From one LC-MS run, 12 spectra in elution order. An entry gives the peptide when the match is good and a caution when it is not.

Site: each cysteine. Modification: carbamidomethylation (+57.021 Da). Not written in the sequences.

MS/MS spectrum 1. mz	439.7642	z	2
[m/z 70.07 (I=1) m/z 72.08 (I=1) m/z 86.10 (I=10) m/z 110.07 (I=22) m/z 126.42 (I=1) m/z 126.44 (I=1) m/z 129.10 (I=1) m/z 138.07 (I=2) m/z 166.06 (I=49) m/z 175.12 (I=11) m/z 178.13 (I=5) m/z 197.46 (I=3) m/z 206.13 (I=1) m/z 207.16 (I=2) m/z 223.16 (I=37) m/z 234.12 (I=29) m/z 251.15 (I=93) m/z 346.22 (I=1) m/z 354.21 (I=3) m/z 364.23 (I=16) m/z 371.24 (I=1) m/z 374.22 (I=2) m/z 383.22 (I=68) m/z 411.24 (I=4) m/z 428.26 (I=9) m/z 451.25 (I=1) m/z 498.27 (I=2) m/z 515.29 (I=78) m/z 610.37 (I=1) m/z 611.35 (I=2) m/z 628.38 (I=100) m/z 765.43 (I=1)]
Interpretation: IHISGPVR [0.99]
Fragment matches: y6 (628.38), b2 (251.15), y5 (515.29), y7^2 (383.22), a2 (223.16), immonium H (110.07), b3 (364.23), y1 (175.12), immonium L/I (86.10), y4 (428.26), y4-17 (411.24), y3-17 (354.21), y6-17 (611.35), y5-17 (498.27), y7-18^2 (374.22), y7 (765.43), b3-18 (346.22), immonium P (70.07), y6-18 (610.37), immonium V (72.08), y3 (371.24)

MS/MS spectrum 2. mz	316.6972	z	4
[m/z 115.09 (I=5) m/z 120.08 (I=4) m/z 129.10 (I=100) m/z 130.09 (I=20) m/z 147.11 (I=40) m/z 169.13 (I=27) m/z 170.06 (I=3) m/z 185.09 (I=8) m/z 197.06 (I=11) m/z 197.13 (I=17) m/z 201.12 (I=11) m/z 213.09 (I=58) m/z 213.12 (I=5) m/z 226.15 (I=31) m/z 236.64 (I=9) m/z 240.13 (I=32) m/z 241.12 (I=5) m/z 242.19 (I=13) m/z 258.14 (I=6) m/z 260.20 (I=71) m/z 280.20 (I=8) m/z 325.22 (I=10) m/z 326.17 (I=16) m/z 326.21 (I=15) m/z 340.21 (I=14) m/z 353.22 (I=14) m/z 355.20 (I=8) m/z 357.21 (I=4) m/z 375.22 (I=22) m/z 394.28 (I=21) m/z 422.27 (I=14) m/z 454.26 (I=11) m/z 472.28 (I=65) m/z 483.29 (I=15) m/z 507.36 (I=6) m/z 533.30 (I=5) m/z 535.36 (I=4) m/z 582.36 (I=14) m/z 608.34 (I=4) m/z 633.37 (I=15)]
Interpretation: VGSPIIPKPVEK [0.70]; else PSIAPKPVVDIK [0.20]
More than one sequence is compatible with the scan.
Fragment matches, taking the likeliest candidate: a2 (129.10), y4 (472.28), y1 (147.11), int(PK) (226.15), int(PV-28) (169.13), y3 (375.22), y1-17 (130.09), int(PV) (197.13), int(PVE) (326.17), y6-18^2 (340.21), y5-18 (582.36), int(PKPV) (422.27), b5 (454.26), int(KPV) (325.22), y4^2 (236.64), int(SP) (185.09), int(GSPI) (355.20), y2-18 (258.14), y3-18 (357.21)

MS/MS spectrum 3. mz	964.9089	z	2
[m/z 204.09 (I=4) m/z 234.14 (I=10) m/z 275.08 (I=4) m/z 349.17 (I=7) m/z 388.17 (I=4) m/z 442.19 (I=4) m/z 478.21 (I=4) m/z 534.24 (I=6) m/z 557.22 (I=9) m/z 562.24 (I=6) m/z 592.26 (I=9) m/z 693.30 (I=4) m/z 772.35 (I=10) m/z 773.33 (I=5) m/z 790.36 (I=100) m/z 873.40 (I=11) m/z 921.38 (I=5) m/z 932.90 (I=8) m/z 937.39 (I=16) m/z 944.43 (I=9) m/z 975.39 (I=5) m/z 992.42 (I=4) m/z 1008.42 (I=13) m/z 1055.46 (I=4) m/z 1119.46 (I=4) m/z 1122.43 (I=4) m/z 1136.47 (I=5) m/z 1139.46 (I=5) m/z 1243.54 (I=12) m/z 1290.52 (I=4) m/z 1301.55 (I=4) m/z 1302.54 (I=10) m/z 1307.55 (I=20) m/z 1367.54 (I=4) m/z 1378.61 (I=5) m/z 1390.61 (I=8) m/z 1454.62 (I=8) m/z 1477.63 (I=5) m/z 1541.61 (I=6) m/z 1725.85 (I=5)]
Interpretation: IGGCSFGNQAM[Oxidation]PTNEDSK [0.99]
Fragment matches: y7 (790.36), y12 (1307.55), y8 (937.39), y9 (1008.42), y8-64 (873.40), y2 (234.14), y7-18 (772.35), y9-64 (944.43), y5 (592.26), int(PTNED) (557.22), parent-64^2 (932.90), y13 (1454.62), y3 (349.17), y7-17 (773.33), b10-17 (975.39), y10 (1136.47), b11 (1139.46), b9 (921.38), y6 (693.30), b10 (992.42), y4 (478.21), int(PTNE) (442.19), b11-17 (1122.43), int(GGC) (275.08), b4 (388.17), y10-17 (1119.46), y12-17 (1290.52)

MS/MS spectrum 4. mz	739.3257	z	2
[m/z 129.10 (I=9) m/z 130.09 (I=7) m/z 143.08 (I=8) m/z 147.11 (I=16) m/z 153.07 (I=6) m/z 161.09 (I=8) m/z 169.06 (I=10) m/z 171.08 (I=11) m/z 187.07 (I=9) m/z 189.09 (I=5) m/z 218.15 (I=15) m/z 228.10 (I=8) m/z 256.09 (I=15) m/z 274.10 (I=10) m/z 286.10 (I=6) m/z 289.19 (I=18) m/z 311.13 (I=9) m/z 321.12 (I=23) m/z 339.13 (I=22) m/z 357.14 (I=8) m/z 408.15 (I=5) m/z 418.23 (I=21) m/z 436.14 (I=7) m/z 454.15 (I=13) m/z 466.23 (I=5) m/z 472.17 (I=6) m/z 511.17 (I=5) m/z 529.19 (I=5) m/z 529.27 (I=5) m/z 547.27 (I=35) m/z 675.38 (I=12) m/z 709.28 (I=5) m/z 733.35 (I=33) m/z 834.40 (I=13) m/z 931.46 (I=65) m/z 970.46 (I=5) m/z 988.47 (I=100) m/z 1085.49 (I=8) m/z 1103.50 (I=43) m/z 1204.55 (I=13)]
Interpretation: EGSTDGPTWEEAAK [0.99]
Fragment matches: y9 (988.47), y8 (931.46), y10 (1103.50), y5 (547.27), y6 (733.35), y4 (418.23), y3 (289.19), y1 (147.11), b3-18 (256.09), y2 (218.15), y7 (834.40), y11 (1204.55), int(ST-18) (171.08), b2-18 (169.06), b3 (274.10), y1-18 (129.10), b2 (187.07), int(ST-28) (161.09), int(AA) (143.08), b4-18 (357.14), y10-18 (1085.49), y1-17 (130.09), b5-18 (472.17), y9-18 (970.46), y8^2 (466.23), y5-18 (529.27), b6-18 (529.19), int(ST) (189.09)

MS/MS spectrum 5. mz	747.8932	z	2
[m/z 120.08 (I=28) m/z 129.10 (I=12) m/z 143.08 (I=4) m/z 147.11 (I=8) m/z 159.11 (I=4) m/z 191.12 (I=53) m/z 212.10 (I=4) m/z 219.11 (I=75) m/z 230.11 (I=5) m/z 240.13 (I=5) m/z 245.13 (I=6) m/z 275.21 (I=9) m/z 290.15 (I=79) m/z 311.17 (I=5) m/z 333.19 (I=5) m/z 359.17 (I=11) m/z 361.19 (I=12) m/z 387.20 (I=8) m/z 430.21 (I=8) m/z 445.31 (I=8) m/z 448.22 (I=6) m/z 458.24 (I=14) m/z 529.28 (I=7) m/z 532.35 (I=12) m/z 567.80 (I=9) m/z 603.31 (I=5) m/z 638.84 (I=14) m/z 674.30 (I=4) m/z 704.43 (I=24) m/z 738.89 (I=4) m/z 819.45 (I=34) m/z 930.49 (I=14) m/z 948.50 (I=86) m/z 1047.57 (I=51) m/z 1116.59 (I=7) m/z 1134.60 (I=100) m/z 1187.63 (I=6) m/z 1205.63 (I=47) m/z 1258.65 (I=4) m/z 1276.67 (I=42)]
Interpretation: AFAASVEDTASGLKK [0.99]
Fragment matches: y11 (1134.60), y9 (948.50), b3 (290.15), b2 (219.11), a2 (191.12), y10 (1047.57), y12 (1205.63), y13 (1276.67), y8 (819.45), immonium F (120.08), y7 (704.43), y13^2 (638.84), y9-18 (930.49), y5 (532.35), y1-18 (129.10), b4 (361.19), y2 (275.21), y11^2 (567.80), b5-18 (430.21), y1 (147.11), y4 (445.31), y11-18 (1116.59), b6-18 (529.28), b5 (448.22), y12-18 (1187.63), int(AAS) (230.11), a4 (333.19), parent-18^2 (738.89), y13-18 (1258.65), int(AAS-18) (212.10), int(AA) (143.08)

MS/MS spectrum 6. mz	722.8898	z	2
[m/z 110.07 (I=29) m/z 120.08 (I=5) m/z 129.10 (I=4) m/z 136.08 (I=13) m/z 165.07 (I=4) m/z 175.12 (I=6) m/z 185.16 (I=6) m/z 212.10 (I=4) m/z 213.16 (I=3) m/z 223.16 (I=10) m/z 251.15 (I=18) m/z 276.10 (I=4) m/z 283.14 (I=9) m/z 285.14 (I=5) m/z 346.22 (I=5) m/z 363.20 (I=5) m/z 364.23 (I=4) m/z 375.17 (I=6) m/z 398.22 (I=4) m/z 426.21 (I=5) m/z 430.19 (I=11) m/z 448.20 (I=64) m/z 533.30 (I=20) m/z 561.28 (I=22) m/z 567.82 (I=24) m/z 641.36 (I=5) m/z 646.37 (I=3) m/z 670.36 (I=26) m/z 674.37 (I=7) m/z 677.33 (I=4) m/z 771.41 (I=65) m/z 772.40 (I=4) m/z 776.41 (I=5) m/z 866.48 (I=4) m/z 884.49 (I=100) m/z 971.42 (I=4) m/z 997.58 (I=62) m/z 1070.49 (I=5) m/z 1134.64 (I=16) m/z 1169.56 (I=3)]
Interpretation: YFHLITHGITSR [0.99]
Fragment matches: y8 (884.49), y7 (771.41), b3 (448.20), y9 (997.58), immonium H (110.07), y6 (670.36), y10^2 (567.82), b4 (561.28), y5 (533.30), int(HL) (251.15), y10 (1134.64), immonium Y (136.08), b3-18 (430.19), int(HL-28) (223.16), a2 (283.14), b5 (674.37), y1 (175.12), y3 (363.20), int(FH) (285.14), y11^2 (641.36), immonium F (120.08), int(FHL) (398.22), int(HLI) (364.23), a5 (646.37)

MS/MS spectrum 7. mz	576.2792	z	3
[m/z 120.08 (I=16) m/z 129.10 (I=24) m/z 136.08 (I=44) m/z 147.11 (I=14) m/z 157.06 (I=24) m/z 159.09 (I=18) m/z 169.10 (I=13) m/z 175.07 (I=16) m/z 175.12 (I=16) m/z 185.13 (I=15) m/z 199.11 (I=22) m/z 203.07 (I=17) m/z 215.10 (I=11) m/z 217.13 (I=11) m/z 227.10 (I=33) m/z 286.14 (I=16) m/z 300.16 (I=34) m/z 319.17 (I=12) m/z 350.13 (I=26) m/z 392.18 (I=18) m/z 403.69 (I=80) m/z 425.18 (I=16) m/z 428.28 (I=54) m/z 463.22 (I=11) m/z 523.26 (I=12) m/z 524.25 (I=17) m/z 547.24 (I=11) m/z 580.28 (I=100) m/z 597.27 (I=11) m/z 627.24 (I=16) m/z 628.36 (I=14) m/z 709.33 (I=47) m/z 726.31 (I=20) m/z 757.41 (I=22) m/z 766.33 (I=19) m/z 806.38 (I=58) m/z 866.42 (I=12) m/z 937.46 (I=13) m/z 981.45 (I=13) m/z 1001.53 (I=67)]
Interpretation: SDDATHVPFEAEPAIK [0.90]
Fragment matches: y9 (1001.53), y4 (428.28), y1-18 (129.10), y7 (757.41), b7 (726.31), b2 (203.07), b6 (627.24), int(DATH) (425.18), a2 (175.07), y1 (147.11), y6 (628.36)

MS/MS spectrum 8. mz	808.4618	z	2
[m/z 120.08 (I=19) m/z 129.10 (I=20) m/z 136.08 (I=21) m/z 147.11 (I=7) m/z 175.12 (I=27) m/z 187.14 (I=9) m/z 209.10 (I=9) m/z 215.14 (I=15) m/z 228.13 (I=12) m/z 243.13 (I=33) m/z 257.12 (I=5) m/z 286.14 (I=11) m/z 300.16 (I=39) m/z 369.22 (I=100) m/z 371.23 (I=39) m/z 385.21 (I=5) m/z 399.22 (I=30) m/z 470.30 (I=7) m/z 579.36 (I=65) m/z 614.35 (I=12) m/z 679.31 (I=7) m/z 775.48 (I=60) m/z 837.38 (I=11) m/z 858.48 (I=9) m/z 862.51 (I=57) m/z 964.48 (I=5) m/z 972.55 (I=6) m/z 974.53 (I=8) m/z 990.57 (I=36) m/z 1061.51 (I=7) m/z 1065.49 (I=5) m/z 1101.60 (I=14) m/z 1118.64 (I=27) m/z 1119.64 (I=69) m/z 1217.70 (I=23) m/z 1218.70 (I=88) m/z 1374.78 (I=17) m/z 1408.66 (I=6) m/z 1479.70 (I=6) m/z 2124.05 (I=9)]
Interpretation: LEGVVQQSPVPLPPR [0.99]
Fragment matches: y3 (369.22), y5 (579.36), y7 (775.48), y8 (862.51), b3 (300.16), a4 (371.23), y9 (990.57), b2 (243.13), b4 (399.22), y1 (175.12), y10 (1118.64), y11 (1217.70), a2 (215.14), y10-17 (1101.60), int(VQ) (228.13), int(EGV) (286.14), int(QQ) (257.12), int(EGVV) (385.21)

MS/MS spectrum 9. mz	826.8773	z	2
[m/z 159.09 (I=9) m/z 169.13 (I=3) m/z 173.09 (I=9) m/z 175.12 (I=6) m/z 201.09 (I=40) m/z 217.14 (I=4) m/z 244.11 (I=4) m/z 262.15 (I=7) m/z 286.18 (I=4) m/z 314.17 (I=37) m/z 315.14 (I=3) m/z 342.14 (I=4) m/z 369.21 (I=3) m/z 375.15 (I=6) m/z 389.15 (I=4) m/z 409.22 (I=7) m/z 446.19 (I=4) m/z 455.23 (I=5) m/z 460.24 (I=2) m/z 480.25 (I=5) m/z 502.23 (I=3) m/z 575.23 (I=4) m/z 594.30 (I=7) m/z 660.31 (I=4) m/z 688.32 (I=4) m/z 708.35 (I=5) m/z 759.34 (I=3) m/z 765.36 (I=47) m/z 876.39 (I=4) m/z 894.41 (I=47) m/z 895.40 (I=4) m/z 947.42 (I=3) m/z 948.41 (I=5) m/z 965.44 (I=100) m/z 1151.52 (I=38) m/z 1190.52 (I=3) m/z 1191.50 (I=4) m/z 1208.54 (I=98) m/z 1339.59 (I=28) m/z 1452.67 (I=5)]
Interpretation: AELMGWAEGNNAFSR [0.99]
Fragment matches: y9 (965.44), y11 (1208.54), y7 (765.36), y8 (894.41), b2 (201.09), y10 (1151.52), b3 (314.17), y12 (1339.59), immonium W (159.09), a2 (173.09), y3 (409.22), y5 (594.30), y2 (262.15), int(MGW) (375.15), y1 (175.12), y9-17 (948.41), y6 (708.35), y13 (1452.67), y4 (480.25), b6 (688.32), int(GW) (244.11), y11-17 (1191.50), int(MGWA) (446.19), a3 (286.18), a6 (660.31), y8-18 (876.39), b7 (759.34), y11-18 (1190.52), int(GWA) (315.14), b5 (502.23)

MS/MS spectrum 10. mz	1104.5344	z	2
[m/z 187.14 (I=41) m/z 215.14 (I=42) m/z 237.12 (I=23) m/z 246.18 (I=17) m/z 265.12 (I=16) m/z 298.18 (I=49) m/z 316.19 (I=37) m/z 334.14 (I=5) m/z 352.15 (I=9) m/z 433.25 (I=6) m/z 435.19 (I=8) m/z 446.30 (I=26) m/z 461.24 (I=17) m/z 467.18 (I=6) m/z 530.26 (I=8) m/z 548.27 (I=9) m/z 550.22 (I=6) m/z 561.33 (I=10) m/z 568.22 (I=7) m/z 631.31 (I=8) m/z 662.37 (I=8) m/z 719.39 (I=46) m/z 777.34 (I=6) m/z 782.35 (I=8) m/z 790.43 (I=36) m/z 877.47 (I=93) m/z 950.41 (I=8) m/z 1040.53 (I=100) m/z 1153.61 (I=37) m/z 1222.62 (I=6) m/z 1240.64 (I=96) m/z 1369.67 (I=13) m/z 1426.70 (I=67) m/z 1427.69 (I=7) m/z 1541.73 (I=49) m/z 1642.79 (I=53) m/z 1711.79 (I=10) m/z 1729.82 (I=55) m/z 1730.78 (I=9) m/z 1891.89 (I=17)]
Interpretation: TLTYSTDGESLYSAGTDSIVK [0.99]
Fragment matches: y10 (1040.53), y12 (1240.64), y9 (877.47), y14 (1426.70), y17 (1729.82), y16 (1642.79), y15 (1541.73), b3-18 (298.18), y7 (719.39), b2 (215.14), a2 (187.14), b3 (316.19), y11 (1153.61), y8 (790.43), y4 (446.30), int(TY-28) (237.12), y2 (246.18), b4-18 (461.24), int(TY) (265.12), y13 (1369.67), y5 (561.33), y17-18 (1711.79), int(TYS) (352.15), b5-18 (548.27), b9-18 (950.41), y6 (662.37), b7 (782.35), y12-18 (1222.62), int(YSTD) (467.18), int(TYS-18) (334.14)

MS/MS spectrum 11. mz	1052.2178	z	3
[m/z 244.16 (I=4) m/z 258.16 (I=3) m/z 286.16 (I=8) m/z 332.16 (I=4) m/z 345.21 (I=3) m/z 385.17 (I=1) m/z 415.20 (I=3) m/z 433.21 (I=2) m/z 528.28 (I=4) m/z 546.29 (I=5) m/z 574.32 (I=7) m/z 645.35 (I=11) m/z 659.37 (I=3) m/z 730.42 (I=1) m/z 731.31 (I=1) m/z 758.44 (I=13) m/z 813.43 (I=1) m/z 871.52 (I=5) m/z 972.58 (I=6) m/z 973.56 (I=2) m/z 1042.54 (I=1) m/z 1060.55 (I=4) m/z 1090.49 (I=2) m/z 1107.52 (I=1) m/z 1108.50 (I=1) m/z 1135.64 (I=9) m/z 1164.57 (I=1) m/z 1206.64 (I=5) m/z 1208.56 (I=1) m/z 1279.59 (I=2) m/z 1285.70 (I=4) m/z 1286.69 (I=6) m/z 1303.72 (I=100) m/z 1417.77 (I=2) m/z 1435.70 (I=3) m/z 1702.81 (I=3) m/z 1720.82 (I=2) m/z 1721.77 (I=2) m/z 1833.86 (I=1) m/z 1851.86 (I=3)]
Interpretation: VWNTTETQFTKLDSSIPAYTLIATQTPK [0.90]
Fragment matches: y12 (1303.72), y7 (758.44), y6 (645.35), y10 (1135.64), b2 (286.16), y5 (574.32), y9 (972.58), y12-17 (1286.69), y8 (871.52), int(PAYTL) (546.29), y2 (244.16), int(PAY) (332.16), y12-18 (1285.70), a2 (258.16), int(PAYTLI) (659.37), y3 (345.21), int(PAYT) (433.21), b9-17 (1090.49), b15-18 (1720.82), b10 (1208.56), b9 (1107.52)

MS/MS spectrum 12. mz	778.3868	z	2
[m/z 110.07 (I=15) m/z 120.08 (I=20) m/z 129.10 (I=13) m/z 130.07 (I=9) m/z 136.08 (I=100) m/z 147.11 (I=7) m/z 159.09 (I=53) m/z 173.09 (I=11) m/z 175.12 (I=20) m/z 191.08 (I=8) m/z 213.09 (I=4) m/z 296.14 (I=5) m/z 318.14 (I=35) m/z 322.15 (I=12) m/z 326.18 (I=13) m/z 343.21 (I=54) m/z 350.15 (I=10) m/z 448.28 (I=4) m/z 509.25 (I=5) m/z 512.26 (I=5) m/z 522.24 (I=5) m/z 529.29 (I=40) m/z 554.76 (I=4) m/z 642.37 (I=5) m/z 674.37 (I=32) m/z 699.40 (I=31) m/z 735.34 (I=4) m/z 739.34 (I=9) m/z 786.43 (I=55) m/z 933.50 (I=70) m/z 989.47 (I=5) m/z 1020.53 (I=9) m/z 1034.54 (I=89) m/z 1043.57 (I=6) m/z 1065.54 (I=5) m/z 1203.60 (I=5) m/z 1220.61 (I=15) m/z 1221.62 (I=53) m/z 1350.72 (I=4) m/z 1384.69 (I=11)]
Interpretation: ATYWTFSGIWPAR [0.99]
Fragment matches: immonium Y (136.08), y9 (1034.54), y8 (933.50), y7 (786.43), y3 (343.21), immonium W (159.09), y4 (529.29), b3-18 (318.14), y6 (699.40), immonium F (120.08), y1 (175.12), y10 (1220.61), y3-17 (326.18), b2 (173.09), b4 (522.24), y5 (642.37), y10-17 (1203.60), y4-17 (512.26)

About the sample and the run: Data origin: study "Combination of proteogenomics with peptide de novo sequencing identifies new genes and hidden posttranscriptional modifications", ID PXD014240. The sample analysed here came from Sordaria macrospora. Experimental condition: strain: R19027 (wild type); genotype: wild type; genome: PRJNA391581; material: mycelium; time: 7 days; medium: BMM liquid medium; method: trypsin digestion, pH 8. For digestion, trypsin was used.